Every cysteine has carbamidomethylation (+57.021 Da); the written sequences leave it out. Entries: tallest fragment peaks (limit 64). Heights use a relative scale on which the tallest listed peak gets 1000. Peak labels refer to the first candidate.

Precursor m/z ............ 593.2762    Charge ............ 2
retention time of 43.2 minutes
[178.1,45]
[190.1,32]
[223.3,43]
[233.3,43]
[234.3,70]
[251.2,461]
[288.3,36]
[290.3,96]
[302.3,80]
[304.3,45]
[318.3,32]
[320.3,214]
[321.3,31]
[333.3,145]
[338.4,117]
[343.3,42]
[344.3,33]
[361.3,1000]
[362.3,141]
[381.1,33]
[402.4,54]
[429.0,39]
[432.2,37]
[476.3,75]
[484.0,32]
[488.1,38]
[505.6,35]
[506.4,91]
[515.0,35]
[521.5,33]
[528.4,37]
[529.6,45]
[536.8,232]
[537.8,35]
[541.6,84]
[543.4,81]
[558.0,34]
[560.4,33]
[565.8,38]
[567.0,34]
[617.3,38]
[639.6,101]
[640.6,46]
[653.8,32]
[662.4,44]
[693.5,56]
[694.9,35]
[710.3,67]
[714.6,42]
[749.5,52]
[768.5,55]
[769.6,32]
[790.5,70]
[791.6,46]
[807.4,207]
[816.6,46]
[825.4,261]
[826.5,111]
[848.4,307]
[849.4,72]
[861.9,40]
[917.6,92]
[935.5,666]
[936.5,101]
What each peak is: 361.3 -> y2, 476.3 -> y3, 662.4 -> y5, 848.4 -> y6, 935.5 -> y7, 536.8 -> y8(2+), 251.2 -> b2, 338.4 -> b3, 825.4 -> b7, 343.3 -> y2-H2O, 917.6 -> y7-H2O, 233.3 -> b2-H2O, 320.3 -> b3-H2O, 506.4 -> b4-H2O, 807.4 -> b7-H2O, 223.3 -> a2, 362.3 -> y2 iso1, 826.5 -> b7 iso1, 849.4 -> y6 iso1, 936.5 -> y7 iso1
Match: LHSWADDWR
Estimated confidence: 0.99
Other possibilities: none
Mods: none
Chemical formula: C54H72N16O15
Theoretical neutral mass: 1184.5363 Da
Mass error: +1.3 ppm
Cleavages seen: 6 of 8
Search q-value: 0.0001
Order not shown by the fragments: A5-D6, W8-R9

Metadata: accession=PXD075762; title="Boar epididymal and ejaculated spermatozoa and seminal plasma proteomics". Origin (species): Sus scrofa domesticus. Recorded for this sample: strain: Pietrain; material: epididymal spermatozoa; health: mature fertile; fraction: gel band 14; extract: SDS extraction, SDS-PAGE in-gel tryptic digest. For digestion, trypsin was used. Instrument used: LTQ Orbitrap Velos. Fragmentation used: CID. Fragment masses are of low resolution, good to about 0.5 m/z.